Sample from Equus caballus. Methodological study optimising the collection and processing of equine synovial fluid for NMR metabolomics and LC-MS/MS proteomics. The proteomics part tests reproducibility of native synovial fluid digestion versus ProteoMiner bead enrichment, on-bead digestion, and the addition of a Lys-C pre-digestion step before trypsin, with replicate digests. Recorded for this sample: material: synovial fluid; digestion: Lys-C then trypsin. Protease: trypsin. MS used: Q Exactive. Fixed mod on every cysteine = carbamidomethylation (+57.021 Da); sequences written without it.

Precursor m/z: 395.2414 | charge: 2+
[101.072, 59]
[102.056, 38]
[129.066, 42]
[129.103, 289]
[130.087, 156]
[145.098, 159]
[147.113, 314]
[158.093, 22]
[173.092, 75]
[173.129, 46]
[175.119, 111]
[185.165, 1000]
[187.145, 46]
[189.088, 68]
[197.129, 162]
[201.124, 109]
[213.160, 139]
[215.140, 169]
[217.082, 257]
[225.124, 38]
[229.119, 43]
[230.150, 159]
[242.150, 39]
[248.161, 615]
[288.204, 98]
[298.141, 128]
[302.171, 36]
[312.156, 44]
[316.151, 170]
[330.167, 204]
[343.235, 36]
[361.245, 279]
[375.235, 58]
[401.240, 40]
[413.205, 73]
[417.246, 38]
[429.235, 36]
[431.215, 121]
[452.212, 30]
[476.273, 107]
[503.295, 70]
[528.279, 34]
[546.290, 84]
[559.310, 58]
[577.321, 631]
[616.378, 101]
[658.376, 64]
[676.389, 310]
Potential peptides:
* IVTDLTK | 80%
* LVTDLTK | 20%
Neutral mass: 788.468 Da
Matched peaks, taking the likeliest candidate: 185.165 a2+ | 577.321 y5+ | 248.161 y2+ | 147.113 y1+ | 676.389 y6+ | 129.103 y1-H2O+ | 361.245 y3+ | 217.082 int(TD) | 330.167 int(TDL) | 316.151 int(VTD) | 215.140 int(LT) | 197.129 int(LT-H2O) | 230.150 y2-H2O+ | 130.087 y1-NH3+ | 213.160 b2+ | 298.141 int(VTD-H2O) | 431.215 int(TDLT) | 201.124 int(VT) | 476.273 y4+ | 189.088 int(TD-CO) | 658.376 y6-H2O+ | 559.310 y5-H2O+ | 187.145 int(LT-CO) | 173.129 int(VT-CO) | 312.156 int(TDL-H2O) | 229.119 int(DL) | 401.240 a4+ | 343.235 y3-H2O+ | 429.235 b4+